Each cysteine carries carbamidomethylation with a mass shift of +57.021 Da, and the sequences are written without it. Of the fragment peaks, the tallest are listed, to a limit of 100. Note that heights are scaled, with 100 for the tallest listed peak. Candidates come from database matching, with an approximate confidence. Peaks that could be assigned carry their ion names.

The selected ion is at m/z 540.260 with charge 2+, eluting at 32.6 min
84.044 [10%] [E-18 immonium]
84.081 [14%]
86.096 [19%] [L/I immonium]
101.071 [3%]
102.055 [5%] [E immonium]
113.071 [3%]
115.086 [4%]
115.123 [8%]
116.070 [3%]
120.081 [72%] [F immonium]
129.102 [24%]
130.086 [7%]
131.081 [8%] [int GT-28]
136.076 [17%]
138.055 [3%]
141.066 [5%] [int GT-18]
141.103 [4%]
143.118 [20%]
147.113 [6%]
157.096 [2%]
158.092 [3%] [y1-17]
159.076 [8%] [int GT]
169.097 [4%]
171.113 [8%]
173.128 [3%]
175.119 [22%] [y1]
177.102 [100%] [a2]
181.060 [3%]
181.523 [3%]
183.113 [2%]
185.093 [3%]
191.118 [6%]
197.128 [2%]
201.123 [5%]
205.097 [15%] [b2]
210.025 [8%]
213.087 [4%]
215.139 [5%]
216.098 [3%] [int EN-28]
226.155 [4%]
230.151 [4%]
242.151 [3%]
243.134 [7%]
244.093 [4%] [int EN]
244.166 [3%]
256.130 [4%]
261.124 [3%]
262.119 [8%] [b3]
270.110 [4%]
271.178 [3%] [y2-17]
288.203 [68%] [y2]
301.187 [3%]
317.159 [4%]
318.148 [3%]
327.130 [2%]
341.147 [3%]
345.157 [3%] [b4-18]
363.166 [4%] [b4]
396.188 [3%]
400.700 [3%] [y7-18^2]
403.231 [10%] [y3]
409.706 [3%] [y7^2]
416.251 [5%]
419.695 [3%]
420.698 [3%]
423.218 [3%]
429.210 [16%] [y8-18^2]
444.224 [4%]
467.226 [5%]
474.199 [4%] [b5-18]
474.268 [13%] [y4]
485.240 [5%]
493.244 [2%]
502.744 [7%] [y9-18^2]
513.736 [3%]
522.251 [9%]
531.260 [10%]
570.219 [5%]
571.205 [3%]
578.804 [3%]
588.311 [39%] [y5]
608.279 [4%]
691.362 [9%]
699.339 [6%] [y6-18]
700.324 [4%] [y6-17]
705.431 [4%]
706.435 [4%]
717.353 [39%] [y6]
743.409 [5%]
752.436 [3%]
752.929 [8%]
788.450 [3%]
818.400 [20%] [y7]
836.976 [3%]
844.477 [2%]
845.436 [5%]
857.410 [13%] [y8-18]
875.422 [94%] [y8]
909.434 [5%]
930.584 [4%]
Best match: GFGTENADLR
Est. probability: 0.99
Modified residues: none
Molecular formula: C45H70N14O17
Matched intensity: 65%
Backbone bonds with an ion: 8 of 9
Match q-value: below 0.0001
Species: Pisum sativum
Order not shown by the fragments: G1-F2

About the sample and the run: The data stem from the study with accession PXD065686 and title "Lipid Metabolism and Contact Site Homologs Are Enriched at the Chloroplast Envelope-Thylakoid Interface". The analysed material came from Lathyrus oleraceus. Experimental condition: material: chloroplast membrane fraction; extract: sucrose gradient membrane fraction, in-gel tryptic digest. The proteins underwent trypsin digestion. The experiment used Orbitrap Eclipse as its mass spectrometer.